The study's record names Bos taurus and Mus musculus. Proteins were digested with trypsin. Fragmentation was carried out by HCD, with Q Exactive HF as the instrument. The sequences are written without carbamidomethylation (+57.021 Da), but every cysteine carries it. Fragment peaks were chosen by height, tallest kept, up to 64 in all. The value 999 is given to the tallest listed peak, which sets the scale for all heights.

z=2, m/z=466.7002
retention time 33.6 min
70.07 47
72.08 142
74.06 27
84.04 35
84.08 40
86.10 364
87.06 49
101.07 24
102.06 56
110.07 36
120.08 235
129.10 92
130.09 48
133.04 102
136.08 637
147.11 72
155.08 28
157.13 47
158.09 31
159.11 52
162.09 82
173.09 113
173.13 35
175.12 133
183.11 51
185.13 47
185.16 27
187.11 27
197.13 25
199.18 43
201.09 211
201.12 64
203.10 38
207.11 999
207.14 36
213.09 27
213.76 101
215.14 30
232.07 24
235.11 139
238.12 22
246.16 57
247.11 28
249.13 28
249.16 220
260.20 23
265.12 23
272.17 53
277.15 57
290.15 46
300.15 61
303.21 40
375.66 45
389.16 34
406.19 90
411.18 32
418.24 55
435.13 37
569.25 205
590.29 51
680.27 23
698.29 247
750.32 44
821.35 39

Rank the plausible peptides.
SFEYCAR, probability 0.98

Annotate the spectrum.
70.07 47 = none
72.08 142 = none
74.06 27 = none
84.04 35 = Imm-E-H2O
84.08 40 = none
86.10 364 = none
87.06 49 = none
101.07 24 = none
102.06 56 = Imm-E
110.07 36 = none
120.08 235 = Imm-F
129.10 92 = none
130.09 48 = none
133.04 102 = Imm-C(cam)
136.08 637 = Imm-Y
147.11 72 = none
155.08 28 = none
157.13 47 = none
158.09 31 = y1-NH3
159.11 52 = none
162.09 82 = none
173.09 113 = none
173.13 35 = none
175.12 133 = y1
183.11 51 = none
185.13 47 = none
185.16 27 = none
187.11 27 = none
197.13 25 = none
199.18 43 = none
201.09 211 = none
201.12 64 = none
203.10 38 = none
207.11 999 = a2
207.14 36 = none
213.09 27 = none
213.76 101 = none
215.14 30 = none
232.07 24 = internal CA
235.11 139 = b2
238.12 22 = none
246.16 57 = y2
247.11 28 = none
249.13 28 = none
249.16 220 = none
260.20 23 = none
265.12 23 = none
272.17 53 = none
277.15 57 = none
290.15 46 = none
300.15 61 = none
303.21 40 = none
375.66 45 = none
389.16 34 = y3-NH3
406.19 90 = y3
411.18 32 = none
418.24 55 = none
435.13 37 = none
569.25 205 = y4
590.29 51 = none
680.27 23 = none
698.29 247 = y5
750.32 44 = none
821.35 39 = none

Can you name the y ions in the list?
y1, y2, y3, y4 and y5.

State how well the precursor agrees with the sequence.
Theoretical m/z 466.7002; mass error 0.0 ppm.